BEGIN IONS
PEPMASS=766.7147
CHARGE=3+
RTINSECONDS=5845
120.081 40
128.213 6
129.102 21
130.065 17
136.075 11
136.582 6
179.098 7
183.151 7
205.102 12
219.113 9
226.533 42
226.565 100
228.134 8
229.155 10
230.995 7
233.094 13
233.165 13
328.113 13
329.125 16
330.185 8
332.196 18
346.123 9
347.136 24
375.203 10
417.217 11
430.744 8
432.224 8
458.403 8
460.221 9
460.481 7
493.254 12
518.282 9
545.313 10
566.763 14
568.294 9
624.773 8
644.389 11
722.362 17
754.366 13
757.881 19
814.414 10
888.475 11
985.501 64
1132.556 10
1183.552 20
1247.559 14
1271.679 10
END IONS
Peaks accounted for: {"417.217": "y4", "545.313": "y5", "985.501": "y9", "493.254": "y9 2+", "1247.559": "y11", "754.366": "y13 2+", "233.094": "b2", "347.136": "b3", "460.221": "b4", "722.362": "y13-CH4SO 2+", "329.125": "b3-H2O", "205.102": "a2", "432.224": "a4", "332.196": "int(FLA)", "375.203": "int(NLF)", "120.081": "imm(F)"}
Peptide candidates:
1. MTNLFLAFIDM(ox)PEDVKGNAR	99%
Mods: oxidation on M11 | Formula: C101H160N26O31S2 | Calculated monoisotopic mass: 2297.1184 Da | Bond coverage: 8 of 19 | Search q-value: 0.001 | Protein match: Glycine--tRNA ligase beta subunit (glyS, A0ABX5QR21) | Protein's organism: Fervidobacterium changbaicum | Order not fixed by the main ion series: M1-T2, F5-A7, F8-I9, D10-M11, P12-V15, G17-R20

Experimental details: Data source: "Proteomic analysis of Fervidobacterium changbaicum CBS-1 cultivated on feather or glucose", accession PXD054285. The origin of the sample is Fervidobacterium changbaicum. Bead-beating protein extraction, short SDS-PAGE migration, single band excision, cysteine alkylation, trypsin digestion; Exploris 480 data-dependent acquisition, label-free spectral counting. Experimental condition: strain: CBS-1; genome: CP026721. For digestion, trypsin was used. The experiment used Orbitrap Exploris 480 as its mass spectrometer.